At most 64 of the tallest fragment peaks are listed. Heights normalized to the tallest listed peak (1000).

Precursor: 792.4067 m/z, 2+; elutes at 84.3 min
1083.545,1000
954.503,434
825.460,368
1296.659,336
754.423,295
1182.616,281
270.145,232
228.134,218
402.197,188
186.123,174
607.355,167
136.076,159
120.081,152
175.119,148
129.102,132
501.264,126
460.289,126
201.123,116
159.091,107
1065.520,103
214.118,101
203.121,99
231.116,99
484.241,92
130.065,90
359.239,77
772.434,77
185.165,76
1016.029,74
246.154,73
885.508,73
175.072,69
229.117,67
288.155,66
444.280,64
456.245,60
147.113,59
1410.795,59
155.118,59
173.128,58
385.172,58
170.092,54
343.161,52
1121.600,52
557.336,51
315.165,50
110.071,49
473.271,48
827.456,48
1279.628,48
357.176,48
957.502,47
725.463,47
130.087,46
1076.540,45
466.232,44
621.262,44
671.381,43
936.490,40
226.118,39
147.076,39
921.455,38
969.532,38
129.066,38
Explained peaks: 175.119 y1 +R; 246.154 y2 +A; 359.239 y3 +L; 460.289 y4 +T; 607.355 y5 +F; 754.423 y6 +F; 825.460 y7 +A; 954.503 y8 +E; 1083.545 y9 +E; 1182.616 y10 +V; 1296.659 y11 +N; 175.072 b2 +SS; 288.155 b3 +I; 402.197 b4 +N; 501.264 b5 +V; 936.490 y8-18; 1065.520 y9-18; 1279.628 y11-17; 270.145 b3-18; 385.172 b4-17; 484.241 b5-17; 147.076 a2; 473.271 a5; 173.128 int SI-28; 186.123 int NV-28; 201.123 int SI; 214.118 int NV; 228.134 int IN; 229.117 int VE; 315.165 int SIN; 343.161 int NVE; 456.245 int INVE; 120.081 F immonium
Proposed sequence: SSINVEEAFFTLAR
ID confidence: firm, 99%
Next best: none
Molecular formula: C71H110N18O23 | Calculated monoisotopic mass: 1582.7991 Da | Matched intensity: 73% | Backbone bonds with an ion: 12 of 13 | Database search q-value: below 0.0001 | Protein match: Ras-related protein Rab-8A (100115259, A0A7M7GDA6) | Order not shown by the fragments: none

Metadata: Organism of origin: Nasonia vitripennis. Enzyme: trypsin. The peptides were measured on Q Exactive HF.